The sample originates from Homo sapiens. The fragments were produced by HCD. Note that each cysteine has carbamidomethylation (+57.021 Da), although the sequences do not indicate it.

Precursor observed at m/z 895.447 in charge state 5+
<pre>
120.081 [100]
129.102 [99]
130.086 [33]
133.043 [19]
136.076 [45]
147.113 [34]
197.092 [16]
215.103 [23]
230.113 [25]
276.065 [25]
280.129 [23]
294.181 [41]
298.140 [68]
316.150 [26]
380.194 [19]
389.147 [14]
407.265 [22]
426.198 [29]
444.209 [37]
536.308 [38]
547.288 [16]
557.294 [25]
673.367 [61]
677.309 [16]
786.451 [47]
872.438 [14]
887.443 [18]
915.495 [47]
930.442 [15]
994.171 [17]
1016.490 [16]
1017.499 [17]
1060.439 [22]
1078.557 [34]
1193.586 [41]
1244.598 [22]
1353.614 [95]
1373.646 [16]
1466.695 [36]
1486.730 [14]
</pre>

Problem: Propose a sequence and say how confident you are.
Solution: [Acetyl]-ATTQISKDELDELKEAFAKVDLNSNGFICDYELHELFK
Confidence: 90%

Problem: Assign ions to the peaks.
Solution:
120.08,F immonium
129.10,y1-H2O
130.09,y1-NH3
133.04,C(cam) immonium
136.08,Y immonium
147.11,y1
197.09,b2-H2O
215.10,b2
230.11,internal-TQ
276.07,internal-CD
294.18,y2
298.14,b3-H2O
316.15,b3
380.19,internal-ELH
389.15,internal-ICD
407.27,y3
426.20,b4-H2O
444.21,b4
536.31,y4
557.29,b5
673.37,y5
677.31,y10++
786.45,y6
872.44,b15++
887.44,b8
915.50,y7
1016.49,b9
1017.50,b9 isotope
1078.56,y8
1193.59,y9
1244.60,b11
1353.61,y10
1373.65,b12
1466.70,y11
1486.73,b13

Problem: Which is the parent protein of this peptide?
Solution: Plastin-3 (PLS3, P13797), residues 5 to 42.

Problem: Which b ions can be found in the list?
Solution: b2, b3, b4, b5, b8, b9, b11, b12, b13 and b15.